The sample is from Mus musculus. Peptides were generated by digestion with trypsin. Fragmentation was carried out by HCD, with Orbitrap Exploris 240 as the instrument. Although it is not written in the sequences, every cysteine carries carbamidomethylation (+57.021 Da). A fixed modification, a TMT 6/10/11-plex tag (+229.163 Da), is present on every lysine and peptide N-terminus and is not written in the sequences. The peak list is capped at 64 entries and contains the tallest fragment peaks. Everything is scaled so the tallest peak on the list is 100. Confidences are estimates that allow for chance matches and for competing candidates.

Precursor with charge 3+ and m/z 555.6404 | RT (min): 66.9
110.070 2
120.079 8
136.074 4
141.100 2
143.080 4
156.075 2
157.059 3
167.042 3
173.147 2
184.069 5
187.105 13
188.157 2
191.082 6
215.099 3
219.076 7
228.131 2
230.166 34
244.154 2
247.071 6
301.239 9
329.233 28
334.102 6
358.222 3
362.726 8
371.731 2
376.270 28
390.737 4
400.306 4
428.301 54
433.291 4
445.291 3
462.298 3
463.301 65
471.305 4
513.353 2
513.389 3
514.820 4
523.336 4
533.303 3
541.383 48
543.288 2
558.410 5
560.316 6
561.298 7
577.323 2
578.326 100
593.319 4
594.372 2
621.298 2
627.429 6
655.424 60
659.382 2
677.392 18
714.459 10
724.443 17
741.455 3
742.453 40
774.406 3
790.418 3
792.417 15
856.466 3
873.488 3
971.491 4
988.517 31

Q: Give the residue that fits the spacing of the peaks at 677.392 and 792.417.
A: With a residue mass of 115.027, aspartate (D) matches the gap of 115.025.

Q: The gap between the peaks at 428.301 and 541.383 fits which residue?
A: The gap comes to 113.082. The residue that fits is leucine or isoleucine (L/I), residue mass 113.084.

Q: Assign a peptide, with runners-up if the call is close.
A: VVLNSMDVN[+0.9840]SK
Conf.: secure

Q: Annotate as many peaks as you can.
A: y3 at 578.326, y2 at 463.301, b4 at 655.424, b2 at 428.301, b3 at 541.383, b5 at 742.453, intact tag at 230.166, b7 at 988.517, y1 at 376.270, b1 at 329.233, y4 at 677.392, b5-H2O at 724.443, y5 at 792.417, internal DV-CO at 187.105, a5 at 714.459, a1 at 301.239, internal SM at 219.076, y3-NH3 at 561.298, internal SM-CO at 191.082, a4 at 627.429, y3-H2O at 560.316, internal SMD at 334.102, internal MD at 247.071, a2 at 400.306, b7-NH3 at 971.491, b6 at 873.488, y5-H2O at 774.406, a3 at 513.389, b6-NH3 at 856.466, y2-H2O at 445.291, internal DV at 215.099, internal LN at 228.131, y4-H2O at 659.382

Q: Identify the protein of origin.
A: Tyrosine-protein phosphatase non-receptor type substrate 1 (Sirpa, P97797), residues 216 to 226.

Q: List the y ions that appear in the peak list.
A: y1, y2, y3, y4 and y5.